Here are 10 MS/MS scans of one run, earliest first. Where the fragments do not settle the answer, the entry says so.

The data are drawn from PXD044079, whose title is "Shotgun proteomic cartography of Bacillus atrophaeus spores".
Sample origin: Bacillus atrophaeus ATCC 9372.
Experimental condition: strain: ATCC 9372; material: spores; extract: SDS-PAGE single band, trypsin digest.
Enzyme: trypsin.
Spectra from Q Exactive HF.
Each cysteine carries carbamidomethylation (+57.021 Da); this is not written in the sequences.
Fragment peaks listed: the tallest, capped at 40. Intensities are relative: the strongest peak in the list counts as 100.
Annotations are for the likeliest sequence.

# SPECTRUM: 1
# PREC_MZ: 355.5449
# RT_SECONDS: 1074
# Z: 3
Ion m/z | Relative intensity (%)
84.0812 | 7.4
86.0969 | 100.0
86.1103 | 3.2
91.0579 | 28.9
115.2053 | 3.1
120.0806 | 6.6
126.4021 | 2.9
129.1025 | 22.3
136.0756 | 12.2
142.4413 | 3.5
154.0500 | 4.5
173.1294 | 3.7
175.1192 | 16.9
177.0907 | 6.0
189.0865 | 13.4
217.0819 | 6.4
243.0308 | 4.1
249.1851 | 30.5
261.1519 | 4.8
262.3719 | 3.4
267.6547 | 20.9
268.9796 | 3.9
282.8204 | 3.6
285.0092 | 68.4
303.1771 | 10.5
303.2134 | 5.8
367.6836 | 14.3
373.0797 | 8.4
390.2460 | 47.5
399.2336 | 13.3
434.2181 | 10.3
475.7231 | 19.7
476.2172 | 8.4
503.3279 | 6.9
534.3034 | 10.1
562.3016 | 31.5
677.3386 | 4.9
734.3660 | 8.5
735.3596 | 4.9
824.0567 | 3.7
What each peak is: y1 = 175.12, y2 = 303.21, y3 = 390.25, y4 = 503.33, b3 = 399.23, b4 = 562.30, a4 = 534.30, immonium K-NH3 = 84.08, immonium L/I = 86.10, immonium Y = 136.08
Potential peptides:
  IREYISKR, very strong, 99%
Probable co-eluting peptide: ISEGDKMAGR, charge 3, m/z 355.18; its peaks: y3 = 303.18, y4 = 434.22, y6 = 677.34, y7 = 734.37

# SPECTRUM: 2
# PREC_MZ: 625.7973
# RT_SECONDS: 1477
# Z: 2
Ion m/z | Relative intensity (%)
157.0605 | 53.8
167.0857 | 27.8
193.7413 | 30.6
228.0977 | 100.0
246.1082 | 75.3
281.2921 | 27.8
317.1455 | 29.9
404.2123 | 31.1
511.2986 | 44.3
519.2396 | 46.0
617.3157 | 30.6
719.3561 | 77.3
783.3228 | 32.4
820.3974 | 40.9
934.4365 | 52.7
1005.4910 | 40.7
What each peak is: y3 = 404.21, y4 = 519.24, y6 = 719.36, y7 = 820.40, y8 = 934.44, y9 = 1005.49, b3 = 246.11, b4 = 317.15, b2-H2O = 157.06, b3-H2O = 228.10
Potential peptides:
  SSAANTSLDQEK, very strong, 99%

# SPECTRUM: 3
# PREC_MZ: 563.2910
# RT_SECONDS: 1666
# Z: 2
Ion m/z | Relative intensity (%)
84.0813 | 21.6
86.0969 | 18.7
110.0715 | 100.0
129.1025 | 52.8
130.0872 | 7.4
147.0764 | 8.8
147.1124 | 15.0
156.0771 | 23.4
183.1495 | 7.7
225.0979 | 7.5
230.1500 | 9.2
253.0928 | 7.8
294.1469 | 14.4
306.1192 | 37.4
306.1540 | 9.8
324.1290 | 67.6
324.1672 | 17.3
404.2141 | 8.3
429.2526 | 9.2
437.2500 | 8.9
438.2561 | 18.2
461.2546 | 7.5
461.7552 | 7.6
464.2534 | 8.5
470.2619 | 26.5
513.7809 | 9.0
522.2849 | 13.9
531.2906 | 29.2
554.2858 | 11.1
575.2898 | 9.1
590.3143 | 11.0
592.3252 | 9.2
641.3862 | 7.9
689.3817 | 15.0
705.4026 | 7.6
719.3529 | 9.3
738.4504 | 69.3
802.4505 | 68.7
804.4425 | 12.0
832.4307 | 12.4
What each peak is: y1 = 147.11, y2 = 294.15, y4 = 464.25, y6 = 705.40, y7 = 802.45, y8²⁺ = 470.26, b3 = 324.13, b7 = 719.35, b8 = 832.43, y1-H2O = 129.10, y1-NH3 = 130.09, y2-CH4SO = 230.15, y5-NH3 = 575.29, y7-CH4SO = 738.45, y8-CH4SO²⁺ = 438.26, b3-H2O = 306.12, p-CH4SO²⁺ = 531.29, p-H2O²⁺ = 554.29, DH-CO internal = 225.10, DH internal = 253.09, immonium K-NH3 = 84.08, immonium L/I = 86.10, immonium H = 110.07
Potential peptides:
  ADHPIQGLM(+15.99)K, very strong, 99%

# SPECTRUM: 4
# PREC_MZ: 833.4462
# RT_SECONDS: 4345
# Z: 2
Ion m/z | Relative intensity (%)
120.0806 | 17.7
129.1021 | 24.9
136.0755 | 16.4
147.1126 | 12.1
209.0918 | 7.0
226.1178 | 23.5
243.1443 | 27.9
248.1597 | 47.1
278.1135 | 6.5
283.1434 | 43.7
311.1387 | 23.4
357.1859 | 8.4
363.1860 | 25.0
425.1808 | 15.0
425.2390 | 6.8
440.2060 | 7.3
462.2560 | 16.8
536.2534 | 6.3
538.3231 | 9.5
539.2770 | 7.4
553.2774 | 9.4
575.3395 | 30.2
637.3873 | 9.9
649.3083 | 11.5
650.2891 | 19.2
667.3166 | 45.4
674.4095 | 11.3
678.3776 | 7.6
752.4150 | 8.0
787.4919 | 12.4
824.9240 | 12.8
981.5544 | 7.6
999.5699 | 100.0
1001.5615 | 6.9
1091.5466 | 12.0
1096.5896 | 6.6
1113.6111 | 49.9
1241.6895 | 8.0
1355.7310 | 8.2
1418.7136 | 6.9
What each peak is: y1 = 147.11, y2 = 248.16, y3 = 363.19, y4 = 462.26, y5 = 575.34, y6 = 674.41, y7 = 787.49, y9 = 999.57, y10 = 1113.61, y12²⁺ = 678.38, b2 = 311.14, b3 = 425.18, b4 = 553.28, b5 = 667.32, b7²⁺ = 440.21, b9 = 1091.55, b12 = 1418.71, y1-H2O = 129.10, y9-H2O = 981.55, y10-NH3 = 1096.59, b4-NH3 = 536.25, b5-H2O = 649.31, b5-NH3 = 650.29, a2 = 283.14, p-NH3²⁺ = 824.92, NK internal = 243.14, YN internal = 278.11, NKN internal = 357.19, PDLV internal = 425.24, PDLVL internal = 538.32, PDLVLV internal = 637.39, immonium F = 120.08, immonium Y = 136.08
Potential peptides:
  FYNKNPDLVLVDTK, very strong, 99%

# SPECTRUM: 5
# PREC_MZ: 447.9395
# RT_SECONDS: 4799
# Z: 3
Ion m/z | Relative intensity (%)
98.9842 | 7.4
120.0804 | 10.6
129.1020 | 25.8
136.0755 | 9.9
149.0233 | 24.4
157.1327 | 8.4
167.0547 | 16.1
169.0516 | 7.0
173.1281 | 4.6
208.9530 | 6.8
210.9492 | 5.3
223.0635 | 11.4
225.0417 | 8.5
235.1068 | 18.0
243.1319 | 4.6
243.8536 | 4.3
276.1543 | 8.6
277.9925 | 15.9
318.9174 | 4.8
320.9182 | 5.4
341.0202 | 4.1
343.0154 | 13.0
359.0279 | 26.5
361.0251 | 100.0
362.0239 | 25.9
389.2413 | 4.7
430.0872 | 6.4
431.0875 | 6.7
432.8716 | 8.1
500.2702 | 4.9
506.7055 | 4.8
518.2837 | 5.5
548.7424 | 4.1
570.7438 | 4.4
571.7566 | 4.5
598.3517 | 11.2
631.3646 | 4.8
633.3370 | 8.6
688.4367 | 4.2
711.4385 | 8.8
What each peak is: y2 = 276.15, y3 = 389.24, y4 = 518.28, y5 = 631.36, b6 = 598.35, b7 = 711.44, y4-H2O = 500.27
Potential peptides:
  KLVGAELIEIKE, strong, 90%

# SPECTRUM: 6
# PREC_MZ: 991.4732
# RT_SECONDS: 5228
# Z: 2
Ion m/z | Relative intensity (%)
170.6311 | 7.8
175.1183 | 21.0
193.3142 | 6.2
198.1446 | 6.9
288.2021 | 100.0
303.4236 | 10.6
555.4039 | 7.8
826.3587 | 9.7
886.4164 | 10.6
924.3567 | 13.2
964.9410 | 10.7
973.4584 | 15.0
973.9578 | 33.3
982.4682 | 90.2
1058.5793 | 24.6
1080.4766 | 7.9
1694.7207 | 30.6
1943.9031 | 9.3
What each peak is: y1 = 175.12, y2 = 288.20, b14 = 1694.72, p-H2O²⁺ = 982.47
Potential peptides:
  FLDTCQSIQTANEWLR, weak, 60%
  something else, weak, 40%

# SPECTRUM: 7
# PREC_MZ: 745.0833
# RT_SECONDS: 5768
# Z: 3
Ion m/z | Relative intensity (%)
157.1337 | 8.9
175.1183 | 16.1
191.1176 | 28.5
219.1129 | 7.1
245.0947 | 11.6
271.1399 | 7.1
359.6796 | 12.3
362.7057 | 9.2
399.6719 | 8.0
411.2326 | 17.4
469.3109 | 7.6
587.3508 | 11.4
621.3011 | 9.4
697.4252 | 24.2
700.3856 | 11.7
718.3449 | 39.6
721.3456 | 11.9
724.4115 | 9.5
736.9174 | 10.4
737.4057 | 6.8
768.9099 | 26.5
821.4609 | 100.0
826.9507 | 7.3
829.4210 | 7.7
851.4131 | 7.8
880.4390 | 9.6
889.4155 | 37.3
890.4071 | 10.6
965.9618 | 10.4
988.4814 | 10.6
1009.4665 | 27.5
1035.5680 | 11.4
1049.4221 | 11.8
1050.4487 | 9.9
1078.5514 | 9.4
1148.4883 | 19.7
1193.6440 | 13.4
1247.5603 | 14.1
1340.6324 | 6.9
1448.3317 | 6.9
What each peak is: y1 = 175.12, y5 = 587.35, y6 = 724.41, y6²⁺ = 362.71, y7 = 821.46, y7²⁺ = 411.23, y11 = 1193.64, y14²⁺ = 768.91, b4 = 469.31, b6 = 697.43
Potential peptides:
  KNLIEVPM(+15.99)VGTTIPHEIIGR, strong, 90%
Probable co-eluting peptide: DFTTQHDFGVVVGNPPYGER, charge 3, m/z 745.69; its peaks: y6 = 718.34, y8 = 889.42, y9 = 988.48, b9 = 1049.42, b10 = 1148.49, b11 = 1247.56

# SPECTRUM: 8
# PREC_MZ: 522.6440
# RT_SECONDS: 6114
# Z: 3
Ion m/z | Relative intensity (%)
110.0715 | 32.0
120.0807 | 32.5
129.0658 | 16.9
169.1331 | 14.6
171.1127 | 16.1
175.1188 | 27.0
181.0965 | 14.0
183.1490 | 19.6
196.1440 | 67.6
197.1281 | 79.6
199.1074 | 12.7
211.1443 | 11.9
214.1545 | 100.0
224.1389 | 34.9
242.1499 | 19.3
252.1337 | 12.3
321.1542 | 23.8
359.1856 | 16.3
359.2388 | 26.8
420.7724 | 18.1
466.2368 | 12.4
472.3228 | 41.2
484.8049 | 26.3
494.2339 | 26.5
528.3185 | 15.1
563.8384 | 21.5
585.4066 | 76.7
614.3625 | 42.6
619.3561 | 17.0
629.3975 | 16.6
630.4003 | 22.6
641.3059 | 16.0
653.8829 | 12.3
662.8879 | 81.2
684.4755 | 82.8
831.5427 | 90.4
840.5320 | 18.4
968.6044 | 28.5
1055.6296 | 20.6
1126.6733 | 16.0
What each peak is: y1 = 175.12, y3 = 359.24, y4 = 472.32, y5 = 585.41, y6 = 684.48, y7 = 831.54, y8 = 968.60, y8²⁺ = 484.80, y9 = 1055.63, y9²⁺ = 528.32, y10 = 1126.67, y10²⁺ = 563.84, y11²⁺ = 614.36, y12²⁺ = 662.89, b2 = 242.15, y12-H2O²⁺ = 653.88, b2-H2O = 224.14, b7-H2O²⁺ = 359.19, a2 = 214.15, PT-CO internal = 171.11, PT-H2O internal = 181.10, LP-CO internal = 183.15, PT internal = 199.11, LP internal = 211.14, PTASH internal = 494.23, PTASHF internal = 641.31, immonium H = 110.07, immonium F = 120.08
Potential peptides:
  QLPTASHFVLILAR, very strong, 99%

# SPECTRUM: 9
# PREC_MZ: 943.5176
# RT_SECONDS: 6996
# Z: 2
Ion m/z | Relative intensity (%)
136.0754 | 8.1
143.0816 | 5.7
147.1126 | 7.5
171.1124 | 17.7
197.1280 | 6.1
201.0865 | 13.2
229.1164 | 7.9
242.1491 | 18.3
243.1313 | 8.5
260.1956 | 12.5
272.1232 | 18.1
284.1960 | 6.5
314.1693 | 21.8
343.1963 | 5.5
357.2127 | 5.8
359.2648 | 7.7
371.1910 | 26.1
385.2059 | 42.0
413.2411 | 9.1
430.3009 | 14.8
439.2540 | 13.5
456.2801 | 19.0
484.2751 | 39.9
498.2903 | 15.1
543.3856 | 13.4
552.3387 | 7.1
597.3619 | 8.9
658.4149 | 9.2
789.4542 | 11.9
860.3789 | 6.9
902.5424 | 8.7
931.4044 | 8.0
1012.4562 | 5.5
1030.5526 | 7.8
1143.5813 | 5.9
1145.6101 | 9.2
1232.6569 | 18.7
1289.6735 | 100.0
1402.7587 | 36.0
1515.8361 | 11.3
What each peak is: y1 = 147.11, y2 = 260.20, y3 = 359.26, y4 = 430.30, y5 = 543.39, y6 = 658.41, y7 = 789.45, y8 = 902.54, y10 = 1145.61, y11 = 1232.66, y12 = 1289.67, y13 = 1402.76, y14 = 1515.84, b2 = 171.11, b3 = 242.15, b4 = 371.19, b5 = 484.28, b6 = 597.36, a4 = 343.20, a5 = 456.28, AA internal = 143.08, AE internal = 201.09, DL internal = 229.12, EL internal = 243.13, AAE internal = 272.12, LIG internal = 284.20, AEL internal = 314.17, AAEL internal = 385.21, ELIG internal = 413.24
Potential peptides:
  VAAELIGSDQLMDLAVLK, very strong, 99%

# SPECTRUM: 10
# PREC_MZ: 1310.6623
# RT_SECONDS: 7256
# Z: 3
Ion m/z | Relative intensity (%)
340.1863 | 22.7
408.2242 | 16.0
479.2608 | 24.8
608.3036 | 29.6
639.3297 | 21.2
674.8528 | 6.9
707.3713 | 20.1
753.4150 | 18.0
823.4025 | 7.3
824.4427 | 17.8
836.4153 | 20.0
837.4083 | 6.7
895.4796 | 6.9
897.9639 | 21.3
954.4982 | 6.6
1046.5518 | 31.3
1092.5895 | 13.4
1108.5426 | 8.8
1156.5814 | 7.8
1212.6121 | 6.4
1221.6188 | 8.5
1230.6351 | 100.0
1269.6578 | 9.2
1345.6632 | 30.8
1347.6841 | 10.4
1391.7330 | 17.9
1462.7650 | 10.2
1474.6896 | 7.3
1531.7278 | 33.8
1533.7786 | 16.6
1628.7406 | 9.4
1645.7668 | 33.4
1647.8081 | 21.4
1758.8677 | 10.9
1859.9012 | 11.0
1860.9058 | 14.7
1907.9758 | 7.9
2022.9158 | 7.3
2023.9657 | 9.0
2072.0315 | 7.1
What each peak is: y3 = 408.22, y4 = 479.26, y5 = 608.30, y6 = 707.37, y7 = 836.42, y9 = 1046.55, y11 = 1230.64, y12 = 1345.66, y13 = 1474.69, y14 = 1531.73, y15 = 1645.77, y15²⁺ = 823.40, y16 = 1758.87, y17 = 1859.90, y28²⁺ = 1533.78, b6 = 639.33, b10 = 1108.54, b11 = 1221.62, b13 = 1391.73, b14 = 1462.77, b16²⁺ = 824.44, b17²⁺ = 897.96, b18 = 1907.98, b18²⁺ = 954.50, y11-H2O = 1212.61, y15-NH3 = 1628.74, LEP internal = 340.19, y17 isotope = 1860.91
Potential peptides:
  GLEPIEPKEDLGIAANFLYTLNGEDPSPIEVEAFNK, very strong, 99%